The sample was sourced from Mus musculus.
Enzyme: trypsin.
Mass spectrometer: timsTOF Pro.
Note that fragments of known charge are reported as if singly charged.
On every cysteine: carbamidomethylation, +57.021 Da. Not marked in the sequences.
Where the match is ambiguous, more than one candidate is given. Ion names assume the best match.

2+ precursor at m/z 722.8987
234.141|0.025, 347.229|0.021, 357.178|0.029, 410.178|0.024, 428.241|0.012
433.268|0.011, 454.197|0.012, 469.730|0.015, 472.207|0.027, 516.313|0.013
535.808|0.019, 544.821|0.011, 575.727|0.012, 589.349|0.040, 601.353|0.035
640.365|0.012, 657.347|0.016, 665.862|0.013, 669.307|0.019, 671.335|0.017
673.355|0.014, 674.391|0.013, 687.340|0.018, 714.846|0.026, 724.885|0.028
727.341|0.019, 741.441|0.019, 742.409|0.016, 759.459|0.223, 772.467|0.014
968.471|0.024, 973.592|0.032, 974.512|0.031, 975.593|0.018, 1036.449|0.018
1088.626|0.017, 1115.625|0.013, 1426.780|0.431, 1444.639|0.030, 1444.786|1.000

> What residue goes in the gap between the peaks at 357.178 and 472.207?
Observed difference: 115.029. Matching residue: aspartate (D). Residue mass: 115.027.

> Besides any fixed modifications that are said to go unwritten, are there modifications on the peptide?
Yes. To be listed: hydroxyisobutyrylation on K5.

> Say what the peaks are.
y2 234.141
y3 347.229
b3 357.178
b4-H2O 454.197
b4 472.207
y9-H2O^2 535.808
y9^2 544.821
y5 589.349
y10^2 601.353
b5-NH3 669.307
y7-H2O 741.441
y7 759.459
b8-NH3 968.471
y8 973.592
y9 1088.626
p 1444.786

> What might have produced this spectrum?
QDLDK(hib)GLELISK
Chance of being right: 0.90

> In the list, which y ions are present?
y2, y3, y5, y7, y8, y9 and y10.

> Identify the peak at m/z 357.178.
m/z 357.178 corresponds to b3, i.e. the first 3 residues (QDL), charge 1+.

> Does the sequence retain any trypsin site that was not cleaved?
No.